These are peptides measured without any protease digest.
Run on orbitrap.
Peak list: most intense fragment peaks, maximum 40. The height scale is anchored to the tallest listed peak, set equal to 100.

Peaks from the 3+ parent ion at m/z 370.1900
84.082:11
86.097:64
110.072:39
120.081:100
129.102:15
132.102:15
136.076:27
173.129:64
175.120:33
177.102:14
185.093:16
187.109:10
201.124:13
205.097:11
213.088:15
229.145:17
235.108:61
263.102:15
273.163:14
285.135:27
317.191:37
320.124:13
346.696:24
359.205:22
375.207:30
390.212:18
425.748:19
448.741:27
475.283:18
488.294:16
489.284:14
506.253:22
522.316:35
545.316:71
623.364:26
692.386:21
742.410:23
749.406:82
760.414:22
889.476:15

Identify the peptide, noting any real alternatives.
PDFGFGGQKR
Match confidence: confident, 99%

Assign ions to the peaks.
84.082 (imm(K-NH3)) | 120.081 (imm(F)) | 175.120 (y1) | 177.102 (int FG-CO) | 185.093 (a2) | 205.097 (int FG) | 213.088 (b2) | 235.108 (int DF-CO) | 263.102 (int DF) | 273.163 (y5²⁺) | 320.124 (int DFG) | 346.696 (y6²⁺) | 375.207 (y7²⁺) | 448.741 (y8²⁺) | 488.294 (y4) | 506.253 (y9²⁺) | 545.316 (y5) | 692.386 (y6) | 749.406 (y7)

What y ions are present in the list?
y1, y4, y5, y6, y7, y8 and y9.

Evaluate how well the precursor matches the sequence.
Taking 370.1893 as the calculated m/z, the error equals +1.8 ppm.

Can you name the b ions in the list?
b2.